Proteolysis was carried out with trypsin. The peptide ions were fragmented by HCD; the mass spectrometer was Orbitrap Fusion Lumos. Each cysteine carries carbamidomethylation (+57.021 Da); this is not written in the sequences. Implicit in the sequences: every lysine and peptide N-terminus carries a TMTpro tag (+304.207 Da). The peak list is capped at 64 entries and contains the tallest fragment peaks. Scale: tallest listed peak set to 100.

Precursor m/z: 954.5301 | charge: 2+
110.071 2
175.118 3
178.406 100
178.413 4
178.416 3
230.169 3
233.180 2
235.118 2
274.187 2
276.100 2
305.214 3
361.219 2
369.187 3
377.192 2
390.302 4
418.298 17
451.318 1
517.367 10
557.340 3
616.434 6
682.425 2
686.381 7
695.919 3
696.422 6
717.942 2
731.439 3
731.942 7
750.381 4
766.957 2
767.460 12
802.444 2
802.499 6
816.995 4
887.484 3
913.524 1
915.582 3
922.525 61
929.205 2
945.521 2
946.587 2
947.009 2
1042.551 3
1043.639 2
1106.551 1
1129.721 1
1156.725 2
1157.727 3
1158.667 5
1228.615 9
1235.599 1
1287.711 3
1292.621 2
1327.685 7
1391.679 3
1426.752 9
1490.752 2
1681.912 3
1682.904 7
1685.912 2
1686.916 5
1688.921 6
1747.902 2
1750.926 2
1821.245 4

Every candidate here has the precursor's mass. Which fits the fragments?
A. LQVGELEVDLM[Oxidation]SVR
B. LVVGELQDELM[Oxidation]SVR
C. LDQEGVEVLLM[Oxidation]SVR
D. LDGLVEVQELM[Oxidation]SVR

Candidate B. How many b and y ions match? 6 for A, 17 for B, 6 for C and 10 for D.

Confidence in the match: 0.99
Fragment ions:
175.118,y1+
274.187,y2+
361.219,y3+
750.381,y6+
1106.551,y9+
1235.599,y10+
1292.621,y11+
1391.679,y12+
1490.752,y13+
418.298,b1+
517.367,b2+
616.434,b3+
802.499,b5+
915.582,b6+
1043.639,b7+
1158.667,b8+
1287.711,b9+
557.340,y5-CH4SO+
686.381,y6-CH4SO+
1042.551,y9-CH4SO+
1228.615,y11-CH4SO+
1327.685,y12-CH4SO+
1426.752,y13-CH4SO+
390.302,a1+
922.525,p-CH4SO++
945.521,p-H2O++
305.214,cleaved tag